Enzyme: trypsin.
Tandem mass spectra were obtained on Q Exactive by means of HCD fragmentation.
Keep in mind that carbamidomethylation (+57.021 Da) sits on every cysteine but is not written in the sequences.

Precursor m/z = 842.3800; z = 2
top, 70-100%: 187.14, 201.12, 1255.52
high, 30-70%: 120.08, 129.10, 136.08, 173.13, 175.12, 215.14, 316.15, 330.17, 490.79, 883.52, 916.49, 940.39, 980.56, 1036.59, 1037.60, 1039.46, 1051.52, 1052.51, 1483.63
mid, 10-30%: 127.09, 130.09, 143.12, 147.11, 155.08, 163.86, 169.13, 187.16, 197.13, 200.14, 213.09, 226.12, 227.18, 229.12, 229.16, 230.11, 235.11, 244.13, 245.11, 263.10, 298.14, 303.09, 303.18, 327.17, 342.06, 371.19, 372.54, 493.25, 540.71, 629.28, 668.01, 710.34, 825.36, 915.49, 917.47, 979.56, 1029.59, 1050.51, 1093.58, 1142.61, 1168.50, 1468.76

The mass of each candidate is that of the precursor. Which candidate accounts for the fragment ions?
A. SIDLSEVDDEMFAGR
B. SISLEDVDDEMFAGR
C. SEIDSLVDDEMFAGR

SIDLSEVDDEMFAGR, candidate A.

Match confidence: secure
Explained peaks: 175.12: y1+; 303.18: y3+; 710.34: y6+; 825.36: y7+; 940.39: y8+; 1039.46: y9+; 1168.50: y10+; 1255.52: y11+; 1483.63: y13+; 201.12: b2+; 316.15: b3+; 298.14: b3-H2O+; 173.13: a2+; 330.17: int. LSE; 120.08: imm(F)